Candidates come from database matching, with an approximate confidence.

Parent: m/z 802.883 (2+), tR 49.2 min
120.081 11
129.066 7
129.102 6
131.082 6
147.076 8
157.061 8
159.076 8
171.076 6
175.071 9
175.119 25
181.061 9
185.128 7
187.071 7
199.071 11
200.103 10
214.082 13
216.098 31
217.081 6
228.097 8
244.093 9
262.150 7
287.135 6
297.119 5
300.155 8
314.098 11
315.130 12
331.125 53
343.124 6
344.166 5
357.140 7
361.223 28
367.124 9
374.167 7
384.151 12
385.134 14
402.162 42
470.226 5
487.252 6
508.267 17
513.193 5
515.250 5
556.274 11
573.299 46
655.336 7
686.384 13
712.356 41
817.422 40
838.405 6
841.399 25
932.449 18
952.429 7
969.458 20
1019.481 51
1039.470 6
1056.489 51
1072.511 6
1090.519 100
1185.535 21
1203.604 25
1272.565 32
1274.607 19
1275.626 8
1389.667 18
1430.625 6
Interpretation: SQDAIASDMLPDVSR
Conf.: 99%
Formula: C65H109N19O26S
Theoretical neutral mass: 1603.7512 Da
Bonds covered: 12 of 14
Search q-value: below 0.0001
Order taken from the database: S1-Q2, P11-D12
Peak labels:
120.081 11 ?
129.066 7 ?
129.102 6 ?
131.082 6 int AS-CO
147.076 8 ?
157.061 8 ?
159.076 8 int AS
171.076 6 ?
175.071 9 ?
175.119 25 y1
181.061 9 ?
185.128 7 int AI
187.071 7 int DA
199.071 11 b2-NH3
200.103 10 ?
214.082 13 ?
216.098 31 b2
217.081 6 ?
228.097 8 ?
244.093 9 int QD
262.150 7 y2
287.135 6 ?
297.119 5 ?
300.155 8 int DAI
314.098 11 b3-NH3
315.130 12 int QDA
331.125 53 b3
343.124 6 ?
344.166 5 ?
357.140 7 ?
361.223 28 y3
367.124 9 ?
374.167 7 a4
384.151 12 b4-H2O
385.134 14 b4-NH3
402.162 42 b4
470.226 5 ?
487.252 6 a5
508.267 17 ?
513.193 5 ?
515.250 5 b5
556.274 11 y5-NH3
573.299 46 y5
655.336 7 ?
686.384 13 y6
712.356 41 ?
817.422 40 y7
838.405 6 ?
841.399 25 ?
932.449 18 y8
952.429 7 ?
969.458 20 ?
1019.481 51 y9
1039.470 6 ?
1056.489 51 ?
1072.511 6 y10-H2O
1090.519 100 y10
1185.535 21 ?
1203.604 25 y11
1272.565 32 ?
1274.607 19 ?
1275.626 8 ?
1389.667 18 y13
1430.625 6 ?
Likely co-fragmented peptide: SSGTSESQEGFFWR, 2+, precursor 802.85. Ions: b2 175.071, y3 508.267, y4 655.336, y5 712.356, y6 841.399, y7 969.458, y8 1056.489, y9 1185.535, y10 1272.565, y12 1430.625

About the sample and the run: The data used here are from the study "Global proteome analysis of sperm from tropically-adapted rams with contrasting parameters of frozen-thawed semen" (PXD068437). Origin (species): Ovis aries. Conditions of this sample: strain: hair sheep. Proteins were subjected to digestion with trypsin. The peptides were measured on Q Exactive Plus.